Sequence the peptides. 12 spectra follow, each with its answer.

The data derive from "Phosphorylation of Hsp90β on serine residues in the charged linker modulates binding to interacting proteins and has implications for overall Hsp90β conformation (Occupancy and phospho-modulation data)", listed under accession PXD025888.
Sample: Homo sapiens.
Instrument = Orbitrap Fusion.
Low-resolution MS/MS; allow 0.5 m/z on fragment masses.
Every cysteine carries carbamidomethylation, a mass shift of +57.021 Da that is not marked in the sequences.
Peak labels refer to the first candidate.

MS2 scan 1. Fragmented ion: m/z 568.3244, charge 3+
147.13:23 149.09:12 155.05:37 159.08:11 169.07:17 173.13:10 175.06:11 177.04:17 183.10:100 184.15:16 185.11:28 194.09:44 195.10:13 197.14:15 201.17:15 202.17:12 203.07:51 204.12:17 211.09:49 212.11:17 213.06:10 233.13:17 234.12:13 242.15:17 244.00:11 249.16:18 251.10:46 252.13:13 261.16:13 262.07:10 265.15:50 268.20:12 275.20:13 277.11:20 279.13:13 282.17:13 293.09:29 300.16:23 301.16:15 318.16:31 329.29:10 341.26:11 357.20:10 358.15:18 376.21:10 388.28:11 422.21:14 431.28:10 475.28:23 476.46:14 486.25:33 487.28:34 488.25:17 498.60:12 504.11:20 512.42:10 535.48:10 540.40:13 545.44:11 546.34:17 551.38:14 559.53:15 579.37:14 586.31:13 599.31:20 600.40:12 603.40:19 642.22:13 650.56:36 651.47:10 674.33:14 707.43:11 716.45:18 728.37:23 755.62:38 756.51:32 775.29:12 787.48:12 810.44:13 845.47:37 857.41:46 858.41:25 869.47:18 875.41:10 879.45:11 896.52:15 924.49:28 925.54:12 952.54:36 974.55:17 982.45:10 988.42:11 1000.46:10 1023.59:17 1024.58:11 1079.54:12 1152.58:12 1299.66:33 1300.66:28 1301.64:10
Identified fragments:
- y1, 155.05
- y2, 318.16
- y3, 431.28
- y4, 546.34
- y5, 674.33
- y6, 810.44
- y7, 924.49
- y8, 1023.59
- y8²⁺, 512.42
- y9, 1152.58
- y10, 1299.66
- y10²⁺, 650.56
- y12²⁺, 755.62
- b2, 194.09
- b4²⁺, 203.07
- b5, 551.38
- b10²⁺, 579.37
- y2-H2O, 300.16
- b2-NH3, 177.04
- a4, 376.21
- y7 iso1, 925.54
- y8 iso1, 1024.58
- y10 iso1, 1300.66
Top candidate: GK[+8.0142]PIFEVNK[+8.0142]QDIYK[+8.0142]
Match probability: 99%
Taxon: Homo sapiens

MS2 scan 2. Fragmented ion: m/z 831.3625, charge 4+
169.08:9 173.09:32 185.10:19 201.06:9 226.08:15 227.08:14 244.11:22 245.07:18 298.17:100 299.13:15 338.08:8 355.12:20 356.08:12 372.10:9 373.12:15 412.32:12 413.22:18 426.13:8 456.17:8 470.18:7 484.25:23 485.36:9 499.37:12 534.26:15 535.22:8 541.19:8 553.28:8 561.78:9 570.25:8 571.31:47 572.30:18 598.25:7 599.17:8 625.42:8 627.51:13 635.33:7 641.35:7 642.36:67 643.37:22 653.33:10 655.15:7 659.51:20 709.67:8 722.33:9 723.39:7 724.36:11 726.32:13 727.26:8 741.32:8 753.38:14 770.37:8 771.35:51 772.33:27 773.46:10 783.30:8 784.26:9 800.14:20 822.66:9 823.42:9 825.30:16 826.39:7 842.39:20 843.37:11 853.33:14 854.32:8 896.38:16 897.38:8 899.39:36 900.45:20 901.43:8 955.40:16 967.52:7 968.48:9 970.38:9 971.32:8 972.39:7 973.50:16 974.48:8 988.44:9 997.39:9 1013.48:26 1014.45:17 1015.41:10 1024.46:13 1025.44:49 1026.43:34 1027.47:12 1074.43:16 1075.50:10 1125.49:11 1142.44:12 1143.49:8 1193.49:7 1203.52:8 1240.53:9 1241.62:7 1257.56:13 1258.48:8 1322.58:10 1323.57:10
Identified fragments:
- y1, 185.10
- y2, 298.17
- y3, 413.22
- y4, 484.25
- y5, 571.31
- y6, 642.36
- y7, 771.35
- y8, 842.39
- y9, 899.39
- y10, 1013.48
- y11, 1142.44
- y12, 1257.56
- b2, 173.09
- b7, 726.32
- b9, 896.38
- b10, 1025.44
- b11²⁺, 561.78
- b12, 1193.49
- b13, 1322.58
- b15²⁺, 783.30
- y5-H2O, 553.28
- y7-H2O, 753.38
- y11-NH3, 1125.49
- b4-H2O, 373.12
- b19-H2O²⁺, 1024.46
- b22-H2O²⁺, 1203.52
- y12-NH3 or y23-H2O²⁺, 1240.53
- y4 iso1, 485.36
- y5 iso1, 572.30
- y6 iso1, 643.37
- b7 iso1, 727.26
- y7 iso1, 772.33
- y8 iso1, 843.37
- b9 iso1, 897.38
- y9 iso1, 900.45
- y10 iso1, 1014.45
- b10 iso1, 1026.43
- y11 iso1, 1143.49
- y12 iso1, 1258.48
- b13 iso1, 1323.57
Top candidate: TAMSTPHVAEPAENEQDEQDENGAEASADLR[+10.0083]
Match probability: 99%
Taxon: Homo sapiens

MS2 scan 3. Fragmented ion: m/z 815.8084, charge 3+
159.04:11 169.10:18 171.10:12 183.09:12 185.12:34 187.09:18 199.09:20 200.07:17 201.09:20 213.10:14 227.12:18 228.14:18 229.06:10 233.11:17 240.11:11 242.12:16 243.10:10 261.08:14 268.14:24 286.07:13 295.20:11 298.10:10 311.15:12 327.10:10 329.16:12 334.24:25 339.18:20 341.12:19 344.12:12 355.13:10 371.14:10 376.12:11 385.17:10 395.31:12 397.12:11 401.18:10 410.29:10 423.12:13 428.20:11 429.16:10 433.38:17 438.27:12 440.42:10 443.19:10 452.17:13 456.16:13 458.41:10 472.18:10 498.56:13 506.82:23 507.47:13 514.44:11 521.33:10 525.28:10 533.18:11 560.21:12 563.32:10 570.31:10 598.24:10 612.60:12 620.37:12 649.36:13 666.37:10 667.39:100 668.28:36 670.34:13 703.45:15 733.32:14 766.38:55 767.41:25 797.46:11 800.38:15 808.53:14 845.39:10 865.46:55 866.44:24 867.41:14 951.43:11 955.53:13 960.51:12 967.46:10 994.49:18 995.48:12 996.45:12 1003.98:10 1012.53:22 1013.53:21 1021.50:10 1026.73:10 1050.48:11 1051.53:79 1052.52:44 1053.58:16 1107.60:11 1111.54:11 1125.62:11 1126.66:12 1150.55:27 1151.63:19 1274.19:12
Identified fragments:
- y1, 185.12
- y2, 242.12
- y3, 329.16
- y4, 428.20
- y6, 570.31
- y7, 667.39
- y9, 865.46
- y9²⁺, 433.38
- y10, 994.49
- y11, 1051.53
- y12, 1150.55
- b2, 171.10
- b3, 268.14
- b4, 339.18
- b5, 438.27
- y7-H2O, 649.36
- a3, 240.11
- y3-H2O or a4, 311.15
- y8 or b9, 766.38
- y7 iso1, 668.28
- y9 iso1, 866.44
- y10 iso1, 995.48
- y11 iso1, 1052.52
- y12 iso1, 1151.63
Top candidate: AVPAVLGSAGLVFLVGEVVPAAVSGR[+10.0083]
Match probability: 99%
Taxon: Homo sapiens

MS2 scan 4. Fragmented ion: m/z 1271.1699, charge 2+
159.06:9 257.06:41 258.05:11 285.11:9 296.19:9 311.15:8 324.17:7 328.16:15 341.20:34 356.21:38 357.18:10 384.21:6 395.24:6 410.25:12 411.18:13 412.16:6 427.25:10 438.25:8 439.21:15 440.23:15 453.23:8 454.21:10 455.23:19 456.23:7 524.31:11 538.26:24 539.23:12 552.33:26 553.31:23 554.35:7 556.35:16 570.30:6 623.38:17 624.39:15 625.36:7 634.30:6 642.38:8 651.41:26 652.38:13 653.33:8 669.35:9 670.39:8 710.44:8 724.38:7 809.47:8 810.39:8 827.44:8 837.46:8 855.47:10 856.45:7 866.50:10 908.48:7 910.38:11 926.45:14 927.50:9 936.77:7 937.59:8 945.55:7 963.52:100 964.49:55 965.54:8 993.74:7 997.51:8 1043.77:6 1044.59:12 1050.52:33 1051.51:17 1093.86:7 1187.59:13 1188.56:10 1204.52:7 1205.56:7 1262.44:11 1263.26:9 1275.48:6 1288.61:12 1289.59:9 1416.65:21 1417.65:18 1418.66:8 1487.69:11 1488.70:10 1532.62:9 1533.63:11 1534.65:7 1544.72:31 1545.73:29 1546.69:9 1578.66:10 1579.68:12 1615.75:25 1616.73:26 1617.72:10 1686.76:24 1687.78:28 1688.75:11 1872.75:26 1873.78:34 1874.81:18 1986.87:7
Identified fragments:
- y2, 341.20
- y3, 440.23
- y4, 553.31
- y7, 866.50
- y8, 963.52
- y9, 1050.52
- y10, 1187.59
- y11, 1288.61
- y13, 1416.65
- y14, 1487.69
- y15, 1544.72
- y16, 1615.75
- y17, 1686.76
- y18, 1872.75
- y19²⁺, 993.74
- b3, 257.06
- b4, 356.21
- b5, 455.23
- b6, 556.35
- b7, 669.35
- b8, 855.47
- b9, 926.45
- b10, 997.51
- b17, 1578.66
- b20, 1873.78
- y2-NH3, 324.17
- y8-H2O, 945.55
- b5-NH3, 438.25
- b6-H2O, 538.26
- b7-H2O, 651.41
- b8-H2O, 837.46
- b9-H2O, 908.48
- a4, 328.16
- a5, 427.25
- a8, 827.44
- precursor-H2O²⁺, 1262.44
- imm(W), 159.06
- b4 iso1, 357.18
- b5 iso1, 456.23
- y4 iso1, 554.35
- b8 iso1, 856.45
- b9 iso1, 927.50
- y8 iso1, 964.49
- y9 iso1, 1051.51
- y10 iso1, 1188.56
- y11 iso1, 1289.59
- y13 iso1, 1417.65
- y14 iso1, 1488.70
- y15 iso1, 1545.73
- b17 iso1, 1579.68
- y16 iso1, 1616.73
- y17 iso1, 1687.78
- b20 iso1, 1874.81
Top candidate: AGQVVTIWAAGAGATHSPPTDLVWK[+8.0142]
Match probability: 99%
Taxon: Homo sapiens

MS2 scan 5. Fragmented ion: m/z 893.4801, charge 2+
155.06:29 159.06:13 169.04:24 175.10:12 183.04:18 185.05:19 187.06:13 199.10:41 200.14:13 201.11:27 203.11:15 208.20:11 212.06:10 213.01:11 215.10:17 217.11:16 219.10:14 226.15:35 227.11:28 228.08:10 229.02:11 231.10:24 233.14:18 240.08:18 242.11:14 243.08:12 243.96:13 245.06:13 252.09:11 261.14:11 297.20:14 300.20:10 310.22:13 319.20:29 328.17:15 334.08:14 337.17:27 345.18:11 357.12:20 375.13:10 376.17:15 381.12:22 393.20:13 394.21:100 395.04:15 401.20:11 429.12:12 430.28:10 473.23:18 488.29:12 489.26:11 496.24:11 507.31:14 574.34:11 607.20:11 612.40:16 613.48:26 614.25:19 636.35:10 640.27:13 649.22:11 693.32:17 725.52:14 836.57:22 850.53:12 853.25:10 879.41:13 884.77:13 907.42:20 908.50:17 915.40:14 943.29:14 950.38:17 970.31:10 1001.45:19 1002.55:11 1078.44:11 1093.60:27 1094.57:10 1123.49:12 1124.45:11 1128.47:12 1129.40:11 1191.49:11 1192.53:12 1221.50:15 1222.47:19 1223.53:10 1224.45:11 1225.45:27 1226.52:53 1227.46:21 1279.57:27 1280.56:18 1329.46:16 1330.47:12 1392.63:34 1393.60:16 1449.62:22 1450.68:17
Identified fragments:
- y1, 155.06
- y2, 226.15
- y3, 297.20
- y4, 394.21
- y5, 507.31
- y6, 636.35
- y8, 836.57
- y9, 907.42
- y10, 1093.60
- y11, 1221.50
- y13, 1449.62
- y13²⁺, 725.52
- b2, 208.20
- b3, 337.17
- b6, 693.32
- b7, 879.41
- b8, 950.38
- b11, 1279.57
- b12, 1392.63
- y4-H2O, 376.17
- b3-H2O, 319.20
- imm(W), 159.06
- y4 iso1, 395.04
- y10 iso1, 1094.57
- b11 iso1, 1280.56
- b12 iso1, 1393.60
- y13 iso1, 1450.68
Top candidate: K[+8.0142]AEPMQWASLELPAAK[+8.0142]
Match probability: 99%
Taxon: Homo sapiens

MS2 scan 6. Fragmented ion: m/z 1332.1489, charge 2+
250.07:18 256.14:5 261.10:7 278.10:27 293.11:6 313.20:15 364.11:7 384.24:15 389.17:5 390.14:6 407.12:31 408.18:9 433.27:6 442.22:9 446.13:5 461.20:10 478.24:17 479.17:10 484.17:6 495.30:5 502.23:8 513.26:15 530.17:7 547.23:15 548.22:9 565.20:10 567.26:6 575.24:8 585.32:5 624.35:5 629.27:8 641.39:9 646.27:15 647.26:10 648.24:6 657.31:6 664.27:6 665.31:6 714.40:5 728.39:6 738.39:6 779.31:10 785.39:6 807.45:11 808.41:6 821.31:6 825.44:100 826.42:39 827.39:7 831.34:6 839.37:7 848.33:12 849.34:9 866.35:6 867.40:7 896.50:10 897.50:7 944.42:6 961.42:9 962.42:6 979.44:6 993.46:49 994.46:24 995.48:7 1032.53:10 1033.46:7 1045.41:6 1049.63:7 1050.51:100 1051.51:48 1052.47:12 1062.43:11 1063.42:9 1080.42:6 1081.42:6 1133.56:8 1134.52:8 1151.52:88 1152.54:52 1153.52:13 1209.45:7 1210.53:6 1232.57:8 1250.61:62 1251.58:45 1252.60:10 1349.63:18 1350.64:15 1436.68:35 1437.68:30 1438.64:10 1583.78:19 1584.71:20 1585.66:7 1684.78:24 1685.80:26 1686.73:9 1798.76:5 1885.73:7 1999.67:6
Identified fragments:
- y2, 256.14
- y3, 313.20
- y4, 384.24
- y5, 513.26
- y6, 641.39
- y7, 728.39
- y8, 825.44
- y9, 896.50
- y10, 993.46
- y11, 1050.51
- y12, 1151.52
- y13, 1250.61
- y14, 1349.63
- y15, 1436.68
- y16, 1583.78
- y17, 1684.78
- b2, 278.10
- b3, 407.12
- b4, 478.24
- b5, 565.20
- b6, 664.27
- b7, 779.31
- b8, 866.35
- b9, 979.44
- b10, 1080.42
- y5-H2O, 495.30
- y6-NH3, 624.35
- y8-H2O, 807.45
- y11-H2O, 1032.53
- y12-H2O, 1133.56
- y13-H2O, 1232.57
- b2-NH3, 261.10
- b3-H2O, 389.17
- b3-NH3, 390.14
- b4-NH3, 461.20
- b5-H2O, 547.23
- b6-H2O, 646.27
- b8-H2O, 848.33
- b9-H2O, 961.42
- b10-H2O, 1062.43
- b11-H2O, 1209.45
- a2, 250.07
- b3 iso1, 408.18
- y8 iso1, 826.42
- y9 iso1, 897.50
- y10 iso1, 994.46
- y11 iso1, 1051.51
- y12 iso1, 1152.54
- y13 iso1, 1251.58
- y14 iso1, 1350.64
- y15 iso1, 1437.68
- y16 iso1, 1584.71
- y17 iso1, 1685.80
Top candidate: NYEASVDSLTFSVVTGPAPSQEAGTK[+8.0142]
Match probability: 99%
Taxon: Homo sapiens

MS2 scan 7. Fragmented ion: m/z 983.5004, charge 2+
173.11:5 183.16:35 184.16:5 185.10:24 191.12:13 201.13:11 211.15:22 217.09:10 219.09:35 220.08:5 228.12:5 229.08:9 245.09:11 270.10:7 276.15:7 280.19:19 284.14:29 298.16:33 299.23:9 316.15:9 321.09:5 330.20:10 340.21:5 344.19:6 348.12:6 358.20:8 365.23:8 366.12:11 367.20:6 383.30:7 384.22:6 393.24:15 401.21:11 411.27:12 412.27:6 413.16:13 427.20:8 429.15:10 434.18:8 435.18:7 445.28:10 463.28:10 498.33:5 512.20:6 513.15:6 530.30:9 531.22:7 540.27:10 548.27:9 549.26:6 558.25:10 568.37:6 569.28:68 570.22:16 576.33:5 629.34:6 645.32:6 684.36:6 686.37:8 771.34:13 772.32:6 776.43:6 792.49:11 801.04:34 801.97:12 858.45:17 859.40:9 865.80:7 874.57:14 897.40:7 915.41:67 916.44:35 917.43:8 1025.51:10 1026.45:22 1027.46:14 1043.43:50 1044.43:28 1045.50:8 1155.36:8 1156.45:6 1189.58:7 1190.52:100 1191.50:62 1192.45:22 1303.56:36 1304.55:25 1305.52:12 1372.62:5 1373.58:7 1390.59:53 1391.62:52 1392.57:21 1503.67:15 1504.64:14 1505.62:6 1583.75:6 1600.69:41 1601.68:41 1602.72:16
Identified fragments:
- y1, 185.10
- y2, 284.14
- y3, 413.16
- y4, 512.20
- y5, 569.28
- y6, 684.36
- y7, 771.34
- y8, 858.45
- y9, 915.41
- y10, 1043.43
- y11, 1190.52
- y12, 1303.56
- y13, 1390.59
- y14, 1503.67
- y15, 1600.69
- y15²⁺, 801.04
- y16²⁺, 874.57
- b2, 219.09
- b3, 366.12
- b4, 463.28
- b5, 576.33
- b7, 776.43
- y9-H2O, 897.40
- y10-H2O, 1025.51
- y10-NH3, 1026.45
- y13-H2O, 1372.62
- y13-NH3, 1373.58
- y15-NH3, 1583.75
- b2-H2O, 201.13
- b3-H2O, 348.12
- b4-H2O, 445.28
- b5-H2O, 558.25
- b6-H2O, 645.32
- a2, 191.12
- a5, 548.27
- y5 iso1, 570.22
- y7 iso1, 772.32
- y8 iso1, 859.40
- y9 iso1, 916.44
- y10-NH3 iso1, 1027.46
- y10 iso1, 1044.43
- y11 iso1, 1191.50
- y12 iso1, 1304.55
- y13 iso1, 1391.62
- y14 iso1, 1504.64
- y15 iso1, 1601.68
Top candidate: FAFPLSLFQGSSDGVEVR[+10.0083]
Match probability: 99%
Taxon: Homo sapiens

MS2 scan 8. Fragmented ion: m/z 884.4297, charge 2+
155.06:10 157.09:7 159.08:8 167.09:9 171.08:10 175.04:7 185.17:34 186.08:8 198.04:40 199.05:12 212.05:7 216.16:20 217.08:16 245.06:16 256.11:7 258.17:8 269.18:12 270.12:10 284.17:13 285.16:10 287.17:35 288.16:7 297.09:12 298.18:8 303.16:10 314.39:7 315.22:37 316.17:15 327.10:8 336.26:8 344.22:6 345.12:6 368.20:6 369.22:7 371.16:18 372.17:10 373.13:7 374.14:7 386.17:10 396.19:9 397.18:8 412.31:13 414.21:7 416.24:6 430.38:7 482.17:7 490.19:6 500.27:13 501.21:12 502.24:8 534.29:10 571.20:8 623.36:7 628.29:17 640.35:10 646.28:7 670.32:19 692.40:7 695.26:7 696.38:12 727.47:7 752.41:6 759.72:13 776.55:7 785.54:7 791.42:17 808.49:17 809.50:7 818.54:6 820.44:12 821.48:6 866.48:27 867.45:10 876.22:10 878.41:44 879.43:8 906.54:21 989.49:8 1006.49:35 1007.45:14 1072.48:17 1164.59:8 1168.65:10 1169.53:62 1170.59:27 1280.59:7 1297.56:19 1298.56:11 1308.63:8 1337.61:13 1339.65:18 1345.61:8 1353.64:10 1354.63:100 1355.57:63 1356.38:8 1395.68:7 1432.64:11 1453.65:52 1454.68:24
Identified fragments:
- y1, 185.17
- y2, 284.17
- y3, 412.31
- y5, 628.29
- y6, 791.42
- y7, 878.41
- y8, 1006.49
- y9, 1169.53
- y10, 1297.56
- y11, 1354.63
- y12, 1453.65
- y12²⁺, 727.47
- b3, 216.16
- b4, 315.22
- b5, 414.21
- y1-H2O, 167.09
- y8-NH3, 989.49
- y10-NH3, 1280.59
- y11-NH3, 1337.61
- b3-H2O, 198.04
- b4-H2O, 297.09
- b5-H2O, 396.19
- b13-NH3, 1339.65
- a4, 287.17
- a5, 386.17
- y7 iso1, 879.43
- y8 iso1, 1007.45
- y9 iso1, 1170.59
- y10 iso1, 1298.56
- y11 iso1, 1355.57
- y12 iso1, 1454.68
Top candidate: GSAVVGQYQSYSEQVR[+10.0083]
Match probability: 99%
Taxon: Homo sapiens

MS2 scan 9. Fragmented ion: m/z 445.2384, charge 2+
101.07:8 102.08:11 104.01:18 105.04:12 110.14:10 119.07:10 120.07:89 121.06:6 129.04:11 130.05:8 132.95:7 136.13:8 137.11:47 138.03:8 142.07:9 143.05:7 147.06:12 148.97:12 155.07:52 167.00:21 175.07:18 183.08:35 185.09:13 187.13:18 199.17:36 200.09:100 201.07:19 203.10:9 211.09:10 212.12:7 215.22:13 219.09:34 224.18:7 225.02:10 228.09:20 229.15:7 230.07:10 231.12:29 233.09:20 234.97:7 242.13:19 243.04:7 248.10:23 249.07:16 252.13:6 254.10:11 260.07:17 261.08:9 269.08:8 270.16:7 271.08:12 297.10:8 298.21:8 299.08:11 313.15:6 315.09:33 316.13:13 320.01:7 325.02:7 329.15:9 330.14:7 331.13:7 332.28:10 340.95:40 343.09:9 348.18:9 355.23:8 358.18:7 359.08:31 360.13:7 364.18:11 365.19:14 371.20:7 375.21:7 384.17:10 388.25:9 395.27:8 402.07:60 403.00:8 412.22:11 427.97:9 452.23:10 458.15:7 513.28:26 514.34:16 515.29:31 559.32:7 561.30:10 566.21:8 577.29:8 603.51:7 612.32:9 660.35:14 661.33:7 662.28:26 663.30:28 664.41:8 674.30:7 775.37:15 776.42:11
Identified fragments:
- y1, 155.07
- y2, 315.09
- y3, 402.07
- y4, 515.29
- y5, 662.28
- y6, 775.37
- b2, 228.09
- b3, 375.21
- y1-H2O, 137.11
- y2-H2O, 297.10
- y3-H2O, 384.17
- b2-NH3, 211.09
- b3-NH3, 358.18
- a2, 200.09
- imm(F), 120.07
- y3 iso1, 403.00
Top candidate: NLFISCK[+8.0142]
Match probability: 99%
Taxon: Homo sapiens

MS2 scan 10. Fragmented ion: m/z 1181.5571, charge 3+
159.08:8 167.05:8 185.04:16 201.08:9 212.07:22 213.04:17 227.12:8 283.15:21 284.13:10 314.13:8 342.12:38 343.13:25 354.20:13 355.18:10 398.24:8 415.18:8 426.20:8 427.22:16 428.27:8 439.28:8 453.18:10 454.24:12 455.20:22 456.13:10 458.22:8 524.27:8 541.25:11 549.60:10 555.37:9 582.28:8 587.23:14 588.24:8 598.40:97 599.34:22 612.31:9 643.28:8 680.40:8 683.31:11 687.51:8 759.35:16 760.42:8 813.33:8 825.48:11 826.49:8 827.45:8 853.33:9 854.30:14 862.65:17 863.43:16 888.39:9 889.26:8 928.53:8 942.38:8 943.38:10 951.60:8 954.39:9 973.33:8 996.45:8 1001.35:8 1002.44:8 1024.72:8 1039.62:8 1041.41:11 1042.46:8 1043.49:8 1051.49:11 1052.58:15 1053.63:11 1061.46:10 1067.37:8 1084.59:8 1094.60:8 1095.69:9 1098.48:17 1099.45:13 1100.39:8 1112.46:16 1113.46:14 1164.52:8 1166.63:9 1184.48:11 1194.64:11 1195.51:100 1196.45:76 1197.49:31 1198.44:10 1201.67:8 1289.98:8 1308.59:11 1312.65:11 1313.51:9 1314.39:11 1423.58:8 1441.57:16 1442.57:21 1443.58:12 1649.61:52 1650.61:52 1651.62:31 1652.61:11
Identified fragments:
- y1, 185.04
- y3, 343.13
- y4, 458.22
- y5, 587.23
- y7, 759.35
- y8, 888.39
- y9, 1001.35
- y10, 1098.48
- y11, 1195.51
- y11²⁺, 598.40
- y12, 1308.59
- y15, 1649.61
- y15²⁺, 825.48
- y20²⁺, 1051.49
- b5, 454.24
- b8, 813.33
- b9, 942.38
- b10, 1041.41
- b11, 1112.46
- b13, 1312.65
- b14, 1441.57
- b17²⁺, 862.65
- b20²⁺, 996.45
- y1-H2O, 167.05
- b7-H2O, 680.40
- b11-H2O, 1094.60
- b17-H2O²⁺, 853.33
- a5, 426.20
- a6, 541.25
- b14-H2O or y27²⁺, 1423.58
- y7 iso1, 760.42
- b10 iso1, 1042.46
- y10 iso1, 1099.45
- b11 iso1, 1113.46
- y11 iso1, 1196.45
- b13 iso1, 1313.51
- y15 iso1, 1650.61
Top candidate: LGLGIDEDEVAAEEPNAAVPDEIPPLEGDEDASR[+10.0083]
Match probability: 99%
Taxon: Homo sapiens

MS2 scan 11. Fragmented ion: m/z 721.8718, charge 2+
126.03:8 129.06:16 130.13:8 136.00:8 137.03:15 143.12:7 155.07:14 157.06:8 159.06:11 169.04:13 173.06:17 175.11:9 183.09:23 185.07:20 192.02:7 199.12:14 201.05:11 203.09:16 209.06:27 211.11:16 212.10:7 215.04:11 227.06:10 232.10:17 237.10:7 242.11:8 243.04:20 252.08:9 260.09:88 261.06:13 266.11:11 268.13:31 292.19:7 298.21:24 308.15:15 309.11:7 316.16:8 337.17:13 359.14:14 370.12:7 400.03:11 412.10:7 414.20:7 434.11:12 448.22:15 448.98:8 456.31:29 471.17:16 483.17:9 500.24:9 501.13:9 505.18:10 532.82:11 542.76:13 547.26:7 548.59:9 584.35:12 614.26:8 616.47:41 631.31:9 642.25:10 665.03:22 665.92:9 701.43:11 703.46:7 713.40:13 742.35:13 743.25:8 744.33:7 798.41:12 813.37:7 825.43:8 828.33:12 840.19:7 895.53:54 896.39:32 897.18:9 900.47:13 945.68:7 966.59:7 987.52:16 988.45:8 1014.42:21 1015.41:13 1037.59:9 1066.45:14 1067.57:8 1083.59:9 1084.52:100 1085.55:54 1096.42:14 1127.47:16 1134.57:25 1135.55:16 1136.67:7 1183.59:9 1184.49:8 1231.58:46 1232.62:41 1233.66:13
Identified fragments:
- y1, 155.07
- y4, 414.20
- y5, 471.17
- y6, 584.35
- y8, 742.35
- y9, 813.37
- y10, 900.47
- y11, 987.52
- y12, 1084.52
- y12²⁺, 542.76
- b2, 260.09
- b3, 359.14
- b4, 456.31
- b7, 701.43
- y1-H2O, 137.03
- a2, 232.10
- y2 or b2-H2O, 242.11
- y13 or b13-H2O, 1183.59
- y8 iso1, 743.25
- y11 iso1, 988.45
- y12 iso1, 1085.55
Top candidate: VCVPSSASALGTASK[+8.0142]
Match probability: 99%
Taxon: Homo sapiens

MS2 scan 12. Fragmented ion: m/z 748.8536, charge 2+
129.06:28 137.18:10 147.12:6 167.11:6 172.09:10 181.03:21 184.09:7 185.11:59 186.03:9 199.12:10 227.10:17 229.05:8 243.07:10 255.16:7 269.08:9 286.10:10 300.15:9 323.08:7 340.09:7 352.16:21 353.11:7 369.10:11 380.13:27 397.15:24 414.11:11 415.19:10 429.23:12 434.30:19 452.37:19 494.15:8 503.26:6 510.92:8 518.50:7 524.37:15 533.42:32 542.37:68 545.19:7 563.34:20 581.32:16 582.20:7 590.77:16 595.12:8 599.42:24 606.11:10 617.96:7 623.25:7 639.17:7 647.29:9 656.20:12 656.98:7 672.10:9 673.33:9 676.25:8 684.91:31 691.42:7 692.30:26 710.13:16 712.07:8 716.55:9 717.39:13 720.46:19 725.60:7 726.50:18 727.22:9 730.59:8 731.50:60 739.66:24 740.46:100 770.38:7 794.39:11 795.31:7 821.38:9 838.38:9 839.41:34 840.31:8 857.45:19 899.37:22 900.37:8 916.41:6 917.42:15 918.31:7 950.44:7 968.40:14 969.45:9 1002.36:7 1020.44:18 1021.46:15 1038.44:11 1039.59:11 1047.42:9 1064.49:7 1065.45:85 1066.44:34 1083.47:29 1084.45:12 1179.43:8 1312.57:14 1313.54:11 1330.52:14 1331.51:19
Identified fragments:
- y1, 185.11
- y3, 452.37
- y4, 581.32
- y6, 857.45
- y6²⁺, 429.23
- y8, 1083.47
- y8²⁺, 542.37
- y9²⁺, 599.42
- y11²⁺, 684.91
- y12²⁺, 720.46
- b2, 129.06
- b4, 300.15
- b5, 414.11
- b9, 916.41
- b12, 1312.57
- y1-H2O, 167.11
- y3-H2O, 434.30
- y4-H2O, 563.34
- y8-H2O²⁺, 533.42
- b5-NH3, 397.15
- b6-NH3, 494.15
- b7-NH3, 623.25
- b8-NH3, 770.38
- b9-NH3, 899.37
- y4 iso1, 582.20
- b9-NH3 iso1, 900.37
- y8 iso1, 1084.45
- b12 iso1, 1313.54
Top candidate: GAGNNPEFEETR[+10.0083]R[+10.0083]
Match probability: 98%
Taxon: Homo sapiens